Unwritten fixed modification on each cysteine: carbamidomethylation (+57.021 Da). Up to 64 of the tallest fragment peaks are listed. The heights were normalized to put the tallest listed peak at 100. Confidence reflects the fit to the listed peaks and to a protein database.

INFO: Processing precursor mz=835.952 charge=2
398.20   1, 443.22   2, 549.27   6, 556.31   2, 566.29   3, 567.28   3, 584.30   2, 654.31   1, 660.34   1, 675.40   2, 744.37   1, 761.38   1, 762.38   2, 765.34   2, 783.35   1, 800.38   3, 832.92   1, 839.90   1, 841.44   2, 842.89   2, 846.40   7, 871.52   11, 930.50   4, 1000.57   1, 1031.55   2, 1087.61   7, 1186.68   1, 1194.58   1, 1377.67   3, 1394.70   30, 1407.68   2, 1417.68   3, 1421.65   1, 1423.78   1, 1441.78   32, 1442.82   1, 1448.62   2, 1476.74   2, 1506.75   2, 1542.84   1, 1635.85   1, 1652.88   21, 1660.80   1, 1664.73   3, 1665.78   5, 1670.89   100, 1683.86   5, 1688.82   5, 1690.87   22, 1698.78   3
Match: QTPASVSEPVGGTVTIK, 0.99
Modified residues: none
Formula: C72H123N19O26
Monoisotopic mass: 1669.8887 Da
Intensity explained: 54%
Residues the ladder does not order: P3-A4, P9-V10, G11-K17
Annotation: 675.40: y7; 871.52: y9; 1000.57: y10; 1087.61: y11; 1186.68: y12; 1441.78: y15; 1542.84: y16; 398.20: b4; 584.30: b6; 800.38: b8; 1423.78: y15-H2O; 566.29: b6-H2O; 567.28: b6-NH3; 654.31: b7-NH3; 783.35: b8-NH3; 556.31: a6; 1670.89: precursor

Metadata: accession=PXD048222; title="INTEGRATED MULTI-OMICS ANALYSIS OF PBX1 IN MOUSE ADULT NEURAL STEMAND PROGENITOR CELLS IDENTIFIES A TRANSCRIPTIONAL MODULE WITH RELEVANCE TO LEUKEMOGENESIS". This sample is of Mus musculus origin. For digestion, trypsin was used. Spectra from timsTOF Pro 2. Peaks come from MaxQuant's processed lists, in which most multiply charged fragments are given as 1+.